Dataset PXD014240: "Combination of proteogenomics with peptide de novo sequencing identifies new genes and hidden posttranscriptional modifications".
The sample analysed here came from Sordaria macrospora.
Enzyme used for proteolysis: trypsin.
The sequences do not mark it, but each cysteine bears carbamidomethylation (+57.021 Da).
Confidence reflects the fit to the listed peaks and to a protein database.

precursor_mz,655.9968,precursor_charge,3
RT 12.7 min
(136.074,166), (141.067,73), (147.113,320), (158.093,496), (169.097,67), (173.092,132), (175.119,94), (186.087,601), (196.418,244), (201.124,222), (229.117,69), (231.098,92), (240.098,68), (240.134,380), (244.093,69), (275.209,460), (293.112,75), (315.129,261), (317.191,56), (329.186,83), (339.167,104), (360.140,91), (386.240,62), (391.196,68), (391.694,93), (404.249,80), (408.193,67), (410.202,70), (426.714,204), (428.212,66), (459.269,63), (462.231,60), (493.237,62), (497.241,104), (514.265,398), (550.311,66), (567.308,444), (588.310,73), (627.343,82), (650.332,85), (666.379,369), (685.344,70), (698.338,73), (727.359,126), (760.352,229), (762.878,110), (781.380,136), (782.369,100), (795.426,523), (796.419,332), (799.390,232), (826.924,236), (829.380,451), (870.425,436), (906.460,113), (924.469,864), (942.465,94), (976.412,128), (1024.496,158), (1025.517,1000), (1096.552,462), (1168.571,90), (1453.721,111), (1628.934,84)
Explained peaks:
  147.113 y1 +K
  275.209 y2 +K
  404.249 y3 +E
  567.308 y4 +Y
  666.379 y5 +V
  795.426 y6 +E
  924.469 y7 +E
  1025.517 y8 +T
  1096.552 y9 +A
  186.087 b2 +NA
  315.129 b3 +E
  514.265 b5 +KA
  698.338 b7 +PS
  799.390 b8 +T
  870.425 b9 +A
  386.240 y3-H2O
  906.460 y7-H2O
  497.241 b5-NH3
  781.380 b8-H2O
  782.369 b8-NH3
  391.196 b8-H2O^2+
  391.694 b8-NH3^2+
  426.714 b9-H2O^2+
  462.231 b10-H2O^2+
  1024.496 b11-H2O
  158.093 a2
  650.332 prec-NH3^3+
  169.097 int(AP)
  173.092 int(TA)
  201.124 int(EV-CO)
  229.117 int(EV)
  231.098 int(TE)
  293.112 int(YE)
  360.140 int(TEE)
  428.212 int(PSTAA)
  136.074 Y immonium
Proposed peptides: {"NAEKAPSTAATEEVYEKK": "99%"}
Mods: none; Chemical formula: C84H136N22O32; Error: -0.3 ppm; Share of listed intensity explained: 71%; Protein match: Cytochrome P450 (SMACR_07502, A0A8S8ZDS4); Position in protein: 305-322; Protein's organism: Sordaria macrospora; Residues whose order the peaks leave open: N1-A2, K4-A5, P6-S7